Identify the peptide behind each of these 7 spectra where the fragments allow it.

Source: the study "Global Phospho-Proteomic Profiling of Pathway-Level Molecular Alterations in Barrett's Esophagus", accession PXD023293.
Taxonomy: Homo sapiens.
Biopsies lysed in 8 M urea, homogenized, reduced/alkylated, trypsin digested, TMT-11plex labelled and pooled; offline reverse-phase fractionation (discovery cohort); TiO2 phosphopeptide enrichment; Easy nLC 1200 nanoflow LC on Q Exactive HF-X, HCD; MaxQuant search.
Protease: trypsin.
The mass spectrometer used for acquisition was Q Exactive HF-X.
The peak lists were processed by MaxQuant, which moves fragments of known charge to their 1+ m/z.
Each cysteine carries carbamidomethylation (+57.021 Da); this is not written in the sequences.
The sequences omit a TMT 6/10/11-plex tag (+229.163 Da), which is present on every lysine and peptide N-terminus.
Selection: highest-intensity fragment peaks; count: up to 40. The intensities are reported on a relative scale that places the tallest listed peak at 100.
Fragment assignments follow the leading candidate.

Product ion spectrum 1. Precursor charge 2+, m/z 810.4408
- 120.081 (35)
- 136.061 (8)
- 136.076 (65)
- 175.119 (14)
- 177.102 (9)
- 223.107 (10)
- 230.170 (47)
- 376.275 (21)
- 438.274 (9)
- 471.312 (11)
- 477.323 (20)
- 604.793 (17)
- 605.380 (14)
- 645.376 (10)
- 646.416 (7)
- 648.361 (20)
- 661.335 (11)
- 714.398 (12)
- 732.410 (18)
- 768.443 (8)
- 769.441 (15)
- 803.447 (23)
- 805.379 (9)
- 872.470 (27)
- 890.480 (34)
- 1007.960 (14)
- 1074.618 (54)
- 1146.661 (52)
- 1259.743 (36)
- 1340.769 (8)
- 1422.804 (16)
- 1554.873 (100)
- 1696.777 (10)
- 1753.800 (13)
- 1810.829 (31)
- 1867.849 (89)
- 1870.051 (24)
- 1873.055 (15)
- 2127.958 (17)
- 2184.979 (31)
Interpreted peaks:
- y1, 175.119
- cleaved tag, 230.170
Proposed peptide: SAALAANLM[Oxidation]NSGVR
Confidence: 60%
Could also be: LQTWTVSVNEGR picked at isotope +1, 5%; another sequence or form, 35%
The evidence is split between these peptides.

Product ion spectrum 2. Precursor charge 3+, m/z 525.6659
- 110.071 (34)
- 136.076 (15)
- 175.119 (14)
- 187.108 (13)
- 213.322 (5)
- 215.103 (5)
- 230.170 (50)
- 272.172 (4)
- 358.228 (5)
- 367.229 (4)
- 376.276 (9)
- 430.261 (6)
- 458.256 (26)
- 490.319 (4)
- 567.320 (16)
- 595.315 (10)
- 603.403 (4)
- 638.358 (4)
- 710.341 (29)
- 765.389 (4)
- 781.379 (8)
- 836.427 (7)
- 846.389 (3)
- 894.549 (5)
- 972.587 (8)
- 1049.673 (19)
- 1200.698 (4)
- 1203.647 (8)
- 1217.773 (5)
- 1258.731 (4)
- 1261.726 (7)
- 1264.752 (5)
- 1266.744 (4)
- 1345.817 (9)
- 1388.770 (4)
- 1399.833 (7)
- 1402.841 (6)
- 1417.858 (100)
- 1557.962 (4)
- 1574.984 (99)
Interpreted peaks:
- cleaved tag, 230.170
- b1, 358.228
- y1, 376.276
- y2, 490.319
- y3, 603.403
- b4, 972.587
- precursor, 1574.984
Proposed peptide: QQKELNK
Confidence: 90%

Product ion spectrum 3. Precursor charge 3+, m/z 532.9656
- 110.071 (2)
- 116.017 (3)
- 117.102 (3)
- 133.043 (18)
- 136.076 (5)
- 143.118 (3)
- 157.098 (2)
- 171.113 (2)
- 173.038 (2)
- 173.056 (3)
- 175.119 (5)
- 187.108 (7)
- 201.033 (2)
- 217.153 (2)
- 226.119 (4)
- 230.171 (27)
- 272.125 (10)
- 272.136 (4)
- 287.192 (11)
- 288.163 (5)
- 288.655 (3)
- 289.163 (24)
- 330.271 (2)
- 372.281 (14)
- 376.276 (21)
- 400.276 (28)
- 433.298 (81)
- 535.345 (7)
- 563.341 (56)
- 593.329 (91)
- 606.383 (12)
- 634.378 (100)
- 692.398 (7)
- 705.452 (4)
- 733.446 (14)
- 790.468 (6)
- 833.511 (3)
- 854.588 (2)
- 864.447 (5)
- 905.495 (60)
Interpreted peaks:
- Imm-C(cam), 133.043
- Imm-Y, 136.076
- int. AV-CO, 143.118
- int. VG, 157.098
- int. AV, 171.113
- int. GD, 173.056
- y2^2+, 217.153
- cleaved tag, 230.171
- int. VGD, 272.125
- b1, 287.192
- y3-NH3^2+, 288.655
- a2, 372.281
- y1, 376.276
- b2, 400.276
- y2, 433.298
- a3, 535.345
- b3, 563.341
- y3, 593.329
- a4, 606.383
- b4, 634.378
- y4, 692.398
- a5, 705.452
- b5, 733.446
- b6, 790.468
- y6, 864.447
- b7, 905.495
Proposed peptide: GIYAVGDVCGK
Confidence: 99%

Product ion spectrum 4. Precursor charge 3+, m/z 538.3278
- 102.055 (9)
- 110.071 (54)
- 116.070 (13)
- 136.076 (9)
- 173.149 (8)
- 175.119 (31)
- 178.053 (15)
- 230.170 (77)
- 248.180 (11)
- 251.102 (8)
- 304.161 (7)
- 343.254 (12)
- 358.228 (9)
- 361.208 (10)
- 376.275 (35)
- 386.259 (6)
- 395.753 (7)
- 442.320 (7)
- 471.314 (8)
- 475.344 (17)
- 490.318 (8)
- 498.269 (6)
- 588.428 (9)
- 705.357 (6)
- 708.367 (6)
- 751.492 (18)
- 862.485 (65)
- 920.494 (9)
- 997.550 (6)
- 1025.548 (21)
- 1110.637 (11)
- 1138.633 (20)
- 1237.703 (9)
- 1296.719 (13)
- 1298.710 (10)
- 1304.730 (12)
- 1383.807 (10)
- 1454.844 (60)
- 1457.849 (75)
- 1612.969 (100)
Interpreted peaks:
- Imm-Y, 136.076
- cleaved tag, 230.170
- y1, 376.275
- y2, 475.344
- y3, 588.428
- y4, 751.492
- b3, 862.485
- a4, 997.550
- b4, 1025.548
- a5, 1110.637
- b5, 1138.633
- b6, 1237.703
- precursor, 1612.969
Proposed peptide: CKDYLVK
Confidence: 98%

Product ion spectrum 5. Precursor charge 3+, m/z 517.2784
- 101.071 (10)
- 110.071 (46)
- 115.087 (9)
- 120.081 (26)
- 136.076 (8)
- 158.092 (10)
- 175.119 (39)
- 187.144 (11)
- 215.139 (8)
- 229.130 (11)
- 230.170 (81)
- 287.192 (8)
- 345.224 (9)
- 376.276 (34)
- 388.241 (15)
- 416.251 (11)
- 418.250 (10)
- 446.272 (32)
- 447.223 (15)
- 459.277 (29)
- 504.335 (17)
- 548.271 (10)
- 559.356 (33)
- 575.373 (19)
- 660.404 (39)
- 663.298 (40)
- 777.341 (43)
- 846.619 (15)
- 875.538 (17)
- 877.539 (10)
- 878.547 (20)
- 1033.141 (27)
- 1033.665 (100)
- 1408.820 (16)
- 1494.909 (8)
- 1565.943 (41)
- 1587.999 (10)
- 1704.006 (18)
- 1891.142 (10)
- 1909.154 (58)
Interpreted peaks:
- y1-NH3, 158.092
- y1, 175.119
- y2-NH3, 229.130
- cleaved tag, 230.170
- b1, 287.192
- y3, 345.224
- y4, 446.272
- b2, 447.223
- b3, 548.271
- y5, 559.356
- y6, 660.404
- b4, 663.298
- b5, 777.341
Proposed peptide: GCTDNLTLTVAR
Confidence: 99%

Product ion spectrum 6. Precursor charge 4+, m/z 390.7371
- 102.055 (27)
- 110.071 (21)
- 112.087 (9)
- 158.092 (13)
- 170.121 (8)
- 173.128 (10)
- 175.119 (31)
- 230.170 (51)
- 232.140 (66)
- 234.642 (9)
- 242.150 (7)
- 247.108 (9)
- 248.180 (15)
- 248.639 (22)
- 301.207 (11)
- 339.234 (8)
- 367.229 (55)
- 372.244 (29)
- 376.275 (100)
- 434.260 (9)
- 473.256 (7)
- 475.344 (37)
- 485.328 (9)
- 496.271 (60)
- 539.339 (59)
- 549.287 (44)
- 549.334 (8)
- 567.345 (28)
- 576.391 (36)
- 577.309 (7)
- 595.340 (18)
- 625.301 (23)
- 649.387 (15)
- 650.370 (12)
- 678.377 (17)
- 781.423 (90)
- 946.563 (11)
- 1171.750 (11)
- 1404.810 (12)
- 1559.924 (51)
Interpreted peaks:
- Imm-E, 102.055
- Imm-R-NH3, 112.087
- y1-NH3, 158.092
- y1, 175.119
- cleaved tag, 230.170
- b1, 301.207
- b2, 372.244
- b3, 485.328
- y5, 946.563
- precursor, 1559.924
Proposed peptide: AALEEEKRR
Confidence: 70%
Could also be: AAELERKER, 20%
The evidence is split between these peptides.

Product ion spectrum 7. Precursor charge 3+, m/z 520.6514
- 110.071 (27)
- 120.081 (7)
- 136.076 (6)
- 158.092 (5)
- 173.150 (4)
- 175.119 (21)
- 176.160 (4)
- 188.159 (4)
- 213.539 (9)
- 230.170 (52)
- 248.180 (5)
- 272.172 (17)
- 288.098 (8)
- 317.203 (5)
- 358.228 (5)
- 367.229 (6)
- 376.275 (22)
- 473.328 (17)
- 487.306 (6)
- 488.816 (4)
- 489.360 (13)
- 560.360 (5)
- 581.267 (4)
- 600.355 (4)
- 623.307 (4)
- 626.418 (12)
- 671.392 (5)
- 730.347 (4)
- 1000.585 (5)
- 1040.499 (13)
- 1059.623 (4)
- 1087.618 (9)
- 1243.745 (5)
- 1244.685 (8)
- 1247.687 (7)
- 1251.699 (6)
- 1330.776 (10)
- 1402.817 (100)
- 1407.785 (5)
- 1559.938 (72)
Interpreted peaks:
- Imm-Y, 136.076
- cleaved tag, 230.170
- y3-NH3^2+, 272.172
- b1, 317.203
- y1, 376.275
- y2, 473.328
- y3, 560.360
- b4, 1000.585
- a5, 1059.623
- b5, 1087.618
- y6, 1243.745
- precursor, 1559.938
Proposed peptide: SYKYSPK
Confidence: 95%